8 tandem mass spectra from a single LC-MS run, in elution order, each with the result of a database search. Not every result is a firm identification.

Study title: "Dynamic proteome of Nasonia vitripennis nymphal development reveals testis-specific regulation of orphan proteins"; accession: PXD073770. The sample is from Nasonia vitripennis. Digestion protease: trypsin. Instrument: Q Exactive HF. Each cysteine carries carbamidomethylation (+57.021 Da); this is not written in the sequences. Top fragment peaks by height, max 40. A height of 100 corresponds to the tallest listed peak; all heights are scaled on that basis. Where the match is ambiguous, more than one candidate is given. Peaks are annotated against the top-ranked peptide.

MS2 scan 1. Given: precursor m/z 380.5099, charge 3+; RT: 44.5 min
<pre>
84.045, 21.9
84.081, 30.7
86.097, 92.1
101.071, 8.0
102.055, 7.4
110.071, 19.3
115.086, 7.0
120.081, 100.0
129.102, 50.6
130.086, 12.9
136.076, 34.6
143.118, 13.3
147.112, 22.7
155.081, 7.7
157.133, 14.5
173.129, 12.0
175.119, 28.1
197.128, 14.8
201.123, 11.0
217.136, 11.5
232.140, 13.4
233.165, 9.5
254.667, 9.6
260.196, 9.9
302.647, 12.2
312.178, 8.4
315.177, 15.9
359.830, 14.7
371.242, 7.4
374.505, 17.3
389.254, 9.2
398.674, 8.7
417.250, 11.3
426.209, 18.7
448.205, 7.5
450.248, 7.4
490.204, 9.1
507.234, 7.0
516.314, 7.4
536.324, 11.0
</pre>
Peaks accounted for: none made
Ranked matches: no peptide assigned

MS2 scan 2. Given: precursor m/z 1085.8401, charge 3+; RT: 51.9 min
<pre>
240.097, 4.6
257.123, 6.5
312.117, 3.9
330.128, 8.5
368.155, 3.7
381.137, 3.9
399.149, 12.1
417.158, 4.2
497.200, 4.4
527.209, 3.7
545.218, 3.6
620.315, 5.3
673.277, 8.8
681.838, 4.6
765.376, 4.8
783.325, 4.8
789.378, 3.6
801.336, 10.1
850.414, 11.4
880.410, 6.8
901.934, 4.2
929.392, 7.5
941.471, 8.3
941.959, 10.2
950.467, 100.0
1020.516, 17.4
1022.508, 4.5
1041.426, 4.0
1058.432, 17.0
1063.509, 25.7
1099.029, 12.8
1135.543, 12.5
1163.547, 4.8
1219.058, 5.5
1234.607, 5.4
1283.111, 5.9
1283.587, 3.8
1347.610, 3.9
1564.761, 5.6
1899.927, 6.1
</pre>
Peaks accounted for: none made
Ranked matches: no peptide assigned

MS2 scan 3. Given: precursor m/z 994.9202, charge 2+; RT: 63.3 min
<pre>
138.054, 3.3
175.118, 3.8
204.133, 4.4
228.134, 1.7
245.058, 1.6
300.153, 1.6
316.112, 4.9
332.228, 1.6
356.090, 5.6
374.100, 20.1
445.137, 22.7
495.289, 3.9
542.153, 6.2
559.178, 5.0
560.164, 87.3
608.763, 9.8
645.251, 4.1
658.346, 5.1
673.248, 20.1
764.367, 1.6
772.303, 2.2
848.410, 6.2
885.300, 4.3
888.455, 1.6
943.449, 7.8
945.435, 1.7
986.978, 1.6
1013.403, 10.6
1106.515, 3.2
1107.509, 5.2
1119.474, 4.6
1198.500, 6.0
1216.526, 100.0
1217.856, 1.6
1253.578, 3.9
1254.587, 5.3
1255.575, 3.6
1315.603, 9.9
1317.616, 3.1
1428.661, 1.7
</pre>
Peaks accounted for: none made
Ranked matches: no confident match

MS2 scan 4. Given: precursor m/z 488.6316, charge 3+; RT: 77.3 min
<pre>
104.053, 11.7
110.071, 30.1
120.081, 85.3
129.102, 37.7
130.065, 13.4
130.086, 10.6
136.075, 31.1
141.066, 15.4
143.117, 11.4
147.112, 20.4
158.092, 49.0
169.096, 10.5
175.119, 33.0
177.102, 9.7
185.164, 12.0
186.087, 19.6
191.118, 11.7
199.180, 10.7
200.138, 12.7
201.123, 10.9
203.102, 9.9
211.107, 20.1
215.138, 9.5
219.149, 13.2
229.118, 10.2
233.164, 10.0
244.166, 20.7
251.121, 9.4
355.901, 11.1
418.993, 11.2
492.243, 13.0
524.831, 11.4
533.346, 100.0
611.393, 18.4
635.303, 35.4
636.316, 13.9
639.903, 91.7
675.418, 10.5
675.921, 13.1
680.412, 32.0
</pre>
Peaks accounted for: y1 175.119 | y9++ 533.346 | y11++ 611.393 | y12++ 639.903 | y13++ 675.418 | b2 186.087 | y9-NH3++ 524.831 | a2 158.092 | y13++ M+1 675.921
Ranked matches:
1. NAGGVPALINLLRR: 90%

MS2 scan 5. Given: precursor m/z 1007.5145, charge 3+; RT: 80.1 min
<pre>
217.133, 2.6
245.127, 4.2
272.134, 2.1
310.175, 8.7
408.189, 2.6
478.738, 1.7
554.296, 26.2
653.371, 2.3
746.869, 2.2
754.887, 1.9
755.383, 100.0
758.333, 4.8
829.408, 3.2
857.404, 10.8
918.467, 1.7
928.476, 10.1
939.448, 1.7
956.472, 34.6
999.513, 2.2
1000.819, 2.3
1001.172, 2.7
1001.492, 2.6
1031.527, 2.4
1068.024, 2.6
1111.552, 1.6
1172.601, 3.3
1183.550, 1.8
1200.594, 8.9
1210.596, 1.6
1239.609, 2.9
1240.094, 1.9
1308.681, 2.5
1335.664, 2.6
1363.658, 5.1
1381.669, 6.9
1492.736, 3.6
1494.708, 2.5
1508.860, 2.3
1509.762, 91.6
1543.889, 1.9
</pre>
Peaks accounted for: none made
Ranked matches: unassigned

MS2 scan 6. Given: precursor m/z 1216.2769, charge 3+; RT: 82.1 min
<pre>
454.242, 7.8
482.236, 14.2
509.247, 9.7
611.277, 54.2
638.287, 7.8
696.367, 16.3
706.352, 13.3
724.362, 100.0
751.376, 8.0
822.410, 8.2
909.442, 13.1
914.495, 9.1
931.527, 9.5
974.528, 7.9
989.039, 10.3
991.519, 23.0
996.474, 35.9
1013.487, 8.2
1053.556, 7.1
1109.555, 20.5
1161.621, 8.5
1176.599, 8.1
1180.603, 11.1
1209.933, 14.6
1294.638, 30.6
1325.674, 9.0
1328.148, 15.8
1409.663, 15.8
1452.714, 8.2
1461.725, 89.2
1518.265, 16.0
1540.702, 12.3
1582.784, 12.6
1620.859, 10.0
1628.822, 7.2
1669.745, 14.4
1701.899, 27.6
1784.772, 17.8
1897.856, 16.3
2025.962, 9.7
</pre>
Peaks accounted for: none made
Ranked matches: no confident match

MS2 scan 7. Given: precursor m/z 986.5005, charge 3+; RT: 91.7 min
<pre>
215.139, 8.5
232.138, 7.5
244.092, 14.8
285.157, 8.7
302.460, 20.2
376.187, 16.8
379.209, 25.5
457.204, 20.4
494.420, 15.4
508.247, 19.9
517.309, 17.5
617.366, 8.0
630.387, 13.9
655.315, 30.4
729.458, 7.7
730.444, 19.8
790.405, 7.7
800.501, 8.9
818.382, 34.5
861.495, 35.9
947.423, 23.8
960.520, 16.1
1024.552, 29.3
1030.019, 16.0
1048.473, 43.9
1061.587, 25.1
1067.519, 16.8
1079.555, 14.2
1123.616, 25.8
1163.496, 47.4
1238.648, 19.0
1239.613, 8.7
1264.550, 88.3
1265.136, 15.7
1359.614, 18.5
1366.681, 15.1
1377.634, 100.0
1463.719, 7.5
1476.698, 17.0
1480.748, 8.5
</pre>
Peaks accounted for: none made
Ranked matches: no confident match
Several fragments fit a peptide of similar m/z: KIFDLLMYVDQNVLTDTEYFEFGR (3+), giving y3 379.209 | b5 617.366 | y5 655.315 | y6 818.382 | b7 861.495 | y7 947.423 | b8 1024.552 | y8 1048.473 | b9 1123.616 | y9 1163.496 | b10 1238.648 | y10 1264.550 | y11 1377.634 | y12 1476.698 | b12 1480.748

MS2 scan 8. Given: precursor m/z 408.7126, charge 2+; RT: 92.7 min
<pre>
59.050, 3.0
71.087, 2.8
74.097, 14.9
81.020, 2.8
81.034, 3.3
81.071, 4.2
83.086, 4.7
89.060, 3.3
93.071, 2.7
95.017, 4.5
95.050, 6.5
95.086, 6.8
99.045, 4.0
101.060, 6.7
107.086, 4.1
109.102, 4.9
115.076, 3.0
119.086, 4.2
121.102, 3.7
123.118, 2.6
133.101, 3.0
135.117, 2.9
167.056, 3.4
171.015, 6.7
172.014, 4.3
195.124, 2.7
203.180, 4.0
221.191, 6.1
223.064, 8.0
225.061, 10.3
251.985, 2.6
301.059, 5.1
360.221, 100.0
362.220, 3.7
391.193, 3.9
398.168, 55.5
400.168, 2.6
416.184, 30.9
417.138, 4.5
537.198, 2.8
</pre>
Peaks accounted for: none made
Ranked matches: not identified